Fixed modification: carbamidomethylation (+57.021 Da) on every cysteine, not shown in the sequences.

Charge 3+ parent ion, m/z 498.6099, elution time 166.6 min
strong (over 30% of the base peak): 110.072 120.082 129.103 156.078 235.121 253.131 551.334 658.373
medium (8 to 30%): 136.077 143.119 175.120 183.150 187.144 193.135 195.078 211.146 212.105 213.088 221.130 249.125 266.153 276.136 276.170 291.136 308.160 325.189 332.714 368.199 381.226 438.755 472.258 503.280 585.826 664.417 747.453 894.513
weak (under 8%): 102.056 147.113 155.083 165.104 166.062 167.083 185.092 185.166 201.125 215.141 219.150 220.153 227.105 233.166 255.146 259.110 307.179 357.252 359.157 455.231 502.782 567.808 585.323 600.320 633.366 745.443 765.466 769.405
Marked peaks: 102.056: imm(E) | 110.072: imm(H) | 120.082: imm(F) | 156.078: y1 | 183.150: int PL-CO | 187.144: int TL-CO | 195.078: b2-NH3 | 211.146: int PL | 212.105: b2 | 215.141: int TL | 235.121: y2-H2O | 253.131: y2 | 276.136: int FQ | 276.170: y5 2+ | 307.179: b3-H2O | 308.160: b3-NH3 | 325.189: b3 | 332.714: y6 2+ | 359.157: int QET | 381.226: y3 | 438.755: y8-H2O 2+ | 455.231: b4-NH3 | 472.258: b4 | 502.782: y9-H2O 2+ | 503.280: y9-NH3 2+ | 551.334: y5 | 585.323: y10 2+ | 600.320: b5 | 664.417: y6 | 747.453: y7-H2O | 765.466: y7 | 894.513: y8
First choice: NPLFQETLGLKPH (very high, 99%)
PTMs: none
Chemical formula: C69H108N18O19
Calculated monoisotopic mass: 1492.8038 Da
Precursor error: +2.7 ppm
Protein's organism: Homo sapiens
Order not fixed by the main ion series: N1-P2, G9-L10

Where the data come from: This one is from Homo sapiens. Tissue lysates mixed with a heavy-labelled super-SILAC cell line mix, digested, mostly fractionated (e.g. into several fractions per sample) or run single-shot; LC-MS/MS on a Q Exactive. The sample: material: cell line. The fragments were produced by HCD.